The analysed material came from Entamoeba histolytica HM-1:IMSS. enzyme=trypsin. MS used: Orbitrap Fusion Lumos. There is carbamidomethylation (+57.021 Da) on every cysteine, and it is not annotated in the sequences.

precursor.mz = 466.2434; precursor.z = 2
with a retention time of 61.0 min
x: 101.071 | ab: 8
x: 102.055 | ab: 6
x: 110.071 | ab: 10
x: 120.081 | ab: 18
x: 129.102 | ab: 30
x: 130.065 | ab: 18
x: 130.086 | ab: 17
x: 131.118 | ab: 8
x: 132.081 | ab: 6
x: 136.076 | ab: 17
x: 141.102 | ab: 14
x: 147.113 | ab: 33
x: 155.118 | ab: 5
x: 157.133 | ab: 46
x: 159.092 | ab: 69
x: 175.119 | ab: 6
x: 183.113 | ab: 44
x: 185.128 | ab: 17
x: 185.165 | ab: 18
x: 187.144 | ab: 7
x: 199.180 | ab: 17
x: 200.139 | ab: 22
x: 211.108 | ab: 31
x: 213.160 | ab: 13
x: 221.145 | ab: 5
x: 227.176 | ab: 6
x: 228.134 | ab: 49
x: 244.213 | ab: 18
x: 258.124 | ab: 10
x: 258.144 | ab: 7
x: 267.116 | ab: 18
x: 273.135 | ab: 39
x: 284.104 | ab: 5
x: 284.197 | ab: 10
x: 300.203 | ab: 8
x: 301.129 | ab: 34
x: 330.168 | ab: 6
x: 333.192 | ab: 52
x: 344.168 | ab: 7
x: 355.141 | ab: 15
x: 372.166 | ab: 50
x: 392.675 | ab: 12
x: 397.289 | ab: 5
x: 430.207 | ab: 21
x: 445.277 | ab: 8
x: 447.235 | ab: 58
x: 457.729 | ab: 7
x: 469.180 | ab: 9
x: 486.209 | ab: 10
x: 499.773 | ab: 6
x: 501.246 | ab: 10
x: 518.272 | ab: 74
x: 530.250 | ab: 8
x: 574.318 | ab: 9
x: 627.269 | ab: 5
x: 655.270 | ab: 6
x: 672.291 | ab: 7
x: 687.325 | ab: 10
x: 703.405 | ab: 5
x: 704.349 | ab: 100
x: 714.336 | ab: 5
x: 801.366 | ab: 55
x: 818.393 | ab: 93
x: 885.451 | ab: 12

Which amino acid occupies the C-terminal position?
K (lysine).

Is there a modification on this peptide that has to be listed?
Modifications to report: none.

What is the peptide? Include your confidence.
INWANWK
Est. probability: 99%

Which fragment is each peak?
704.349 is y5, 818.393 is y6, 518.272 is y4, 159.092 is immonium W, 447.235 is y3, 801.366 is y6-NH3, 333.192 is y2, 372.166 is int(NWA), 228.134 is b2, 273.135 is int(NW-CO), 301.129 is int(NW), 147.113 is y1, 211.108 is b2-NH3, 129.102 is y1-H2O, 200.139 is a2, 430.207 is y3-NH3, 130.086 is y1-NH3, 687.325 is y5-NH3, 501.246 is y4-NH3, 486.209 is int(NWAN), 258.124 is int(WA), 457.729 is precursor-NH3++, 344.168 is y5-NH3++

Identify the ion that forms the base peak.
m/z 704.349 is due to y5, that is, the last 5 residues (WANWK), charge 1+.

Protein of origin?
F-actin-capping protein subunit alpha (EHI_033740, C4M3N6), residues 258 to 264.

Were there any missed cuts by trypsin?
The peptide contains none.